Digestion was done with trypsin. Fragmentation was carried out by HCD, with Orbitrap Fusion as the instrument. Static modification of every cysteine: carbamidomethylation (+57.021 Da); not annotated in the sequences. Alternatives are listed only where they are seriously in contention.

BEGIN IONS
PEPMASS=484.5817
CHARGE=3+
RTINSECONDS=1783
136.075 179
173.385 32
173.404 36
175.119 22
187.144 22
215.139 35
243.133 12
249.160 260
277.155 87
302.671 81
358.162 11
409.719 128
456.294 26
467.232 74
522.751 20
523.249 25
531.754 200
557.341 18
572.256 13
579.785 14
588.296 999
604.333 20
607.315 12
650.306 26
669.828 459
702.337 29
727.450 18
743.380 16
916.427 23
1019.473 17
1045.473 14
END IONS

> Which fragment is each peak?
175.119 y1 +R; 604.333 y4 +LCR; 302.671 y4^2; 409.719 y6^2 +VD; 467.232 y7^2 +D; 531.754 y8^2 +E; 588.296 y9^2 +L; 669.828 y10^2 +Y; 277.155 b2 +LY; 702.337 y5-NH3; 916.427 y7-NH3; 1045.473 y8-NH3; 522.751 y8-H2O^2; 579.785 y9-NH3^2; 249.160 a2; 215.139 int LE-CO; 243.133 int LE; 358.162 int LED; 136.075 Imm-Y; 523.249 y8-H2O^2 iso1

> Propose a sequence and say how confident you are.
LYLEDVDLCRR
Match probability: 99%

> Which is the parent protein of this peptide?
N-acetylglucosaminyl-diphospho-decaprenol L-rhamnosyltransferase (wbbL2, A0A0D8FXV2), residues 194 to 204.

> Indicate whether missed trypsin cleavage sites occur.
1; cleavage was missed after R10.

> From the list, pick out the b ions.
b2.

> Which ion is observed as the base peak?
What appears at m/z 588.296 is y9^2, namely the last 9 residues (LEDVDLCRR), charge 2+.